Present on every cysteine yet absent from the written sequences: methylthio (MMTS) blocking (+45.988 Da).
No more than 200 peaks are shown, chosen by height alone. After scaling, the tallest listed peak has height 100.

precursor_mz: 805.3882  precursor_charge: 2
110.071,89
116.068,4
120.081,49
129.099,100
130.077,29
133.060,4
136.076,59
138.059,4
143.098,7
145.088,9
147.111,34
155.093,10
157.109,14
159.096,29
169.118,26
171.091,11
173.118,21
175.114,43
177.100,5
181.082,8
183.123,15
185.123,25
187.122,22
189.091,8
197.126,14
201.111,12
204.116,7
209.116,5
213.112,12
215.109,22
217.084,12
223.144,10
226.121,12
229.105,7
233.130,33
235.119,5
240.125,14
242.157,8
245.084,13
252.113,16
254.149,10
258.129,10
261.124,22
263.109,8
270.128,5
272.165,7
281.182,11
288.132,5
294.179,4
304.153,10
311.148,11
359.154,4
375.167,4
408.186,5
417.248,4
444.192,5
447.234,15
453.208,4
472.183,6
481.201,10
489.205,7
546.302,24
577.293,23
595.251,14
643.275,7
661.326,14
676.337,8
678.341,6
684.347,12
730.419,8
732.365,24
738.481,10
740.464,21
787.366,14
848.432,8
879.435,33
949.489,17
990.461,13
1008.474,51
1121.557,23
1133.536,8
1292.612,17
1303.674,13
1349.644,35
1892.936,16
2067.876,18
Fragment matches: 120.081 = F immonium; 157.109 = y1-H2O; 233.130 = a2; 254.149 = b3-CH4SO; 261.124 = b2; 359.154 = int(DVGS); 375.167 = b4; 447.234 = y4; 472.183 = b5-NH3; 489.205 = b5; 546.302 = y5; 661.326 = y6; 732.365 = y7; 879.435 = y8; 990.461 = y9-H2O; 1008.474 = y9; 1121.557 = y10; 1292.612 = y12; 1349.644 = y13
Possible identities:
- M[Oxidation]LGGNIEFADVGSQR	confident
Modifications: oxidation on M1
Elemental formula: C67H108N20O24S
Explained intensity: 28%
Source protein: Beta-Ala-His dipeptidase (EOD39_5333, A0A444UEL7)
Precursor neutral mass: 1608.762 Da
Residues whose order the peaks leave open: M1-L2, G12-R15

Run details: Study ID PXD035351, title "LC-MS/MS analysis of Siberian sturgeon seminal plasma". The sample was prepared from Acipenser baerii. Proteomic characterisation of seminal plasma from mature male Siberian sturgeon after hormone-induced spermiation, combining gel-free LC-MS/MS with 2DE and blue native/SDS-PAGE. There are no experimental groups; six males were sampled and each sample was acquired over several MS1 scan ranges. The sample: material: seminal plasma; treatment: LH-RH injection. The digestion used trypsin. Spectrometer: Orbitrap Exploris 480.